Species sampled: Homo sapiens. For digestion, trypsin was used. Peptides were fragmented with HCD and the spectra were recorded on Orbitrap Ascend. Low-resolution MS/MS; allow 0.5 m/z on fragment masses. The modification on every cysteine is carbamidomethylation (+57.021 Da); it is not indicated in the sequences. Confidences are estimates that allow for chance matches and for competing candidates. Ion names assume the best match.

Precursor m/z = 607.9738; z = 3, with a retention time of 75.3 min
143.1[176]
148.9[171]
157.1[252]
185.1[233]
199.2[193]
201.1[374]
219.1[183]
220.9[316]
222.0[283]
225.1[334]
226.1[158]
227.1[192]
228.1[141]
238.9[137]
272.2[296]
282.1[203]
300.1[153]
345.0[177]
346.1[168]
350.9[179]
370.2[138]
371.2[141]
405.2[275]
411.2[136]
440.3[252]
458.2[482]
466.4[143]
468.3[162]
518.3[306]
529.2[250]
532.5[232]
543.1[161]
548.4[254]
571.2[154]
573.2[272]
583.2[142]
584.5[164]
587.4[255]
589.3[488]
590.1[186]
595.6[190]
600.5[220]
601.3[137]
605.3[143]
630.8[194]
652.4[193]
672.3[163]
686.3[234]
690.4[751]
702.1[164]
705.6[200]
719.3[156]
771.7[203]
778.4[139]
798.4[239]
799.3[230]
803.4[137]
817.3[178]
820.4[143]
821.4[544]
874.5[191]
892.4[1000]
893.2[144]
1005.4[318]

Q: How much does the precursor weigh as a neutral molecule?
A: The expression (m/z − 1.00728) × 3 evaluates to 1820.900 Da.

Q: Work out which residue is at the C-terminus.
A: R, arginine.

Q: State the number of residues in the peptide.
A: Length: 17 residues.

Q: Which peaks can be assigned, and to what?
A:
y1 +R(+10): 185.1
y3 +GE: 371.2
y4 +S: 458.2
y5 +M: 589.3
y6 +T: 690.4
y7 +M: 821.4
y7++: 411.2
y8 +A: 892.4
y9 +L: 1005.4
b2 +FA: 219.1
b4 +AD: 405.2
b5 +I: 518.3
y5-H2O: 571.2
y6-H2O: 672.3
y7-H2O: 803.4
b2-H2O: 201.1
b3-H2O: 272.2
y8 M+1: 893.2

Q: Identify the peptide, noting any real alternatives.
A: FAADIISVLAMTMSGER(+10)
Confidence: firm
Other contenders: nothing close

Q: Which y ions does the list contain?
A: y1, y3, y4, y5, y6, y7, y8 and y9.

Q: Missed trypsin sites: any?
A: None present.

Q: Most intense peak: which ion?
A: m/z 892.4 represents y8, namely the last 8 residues (AMTMSGER), charge 1+.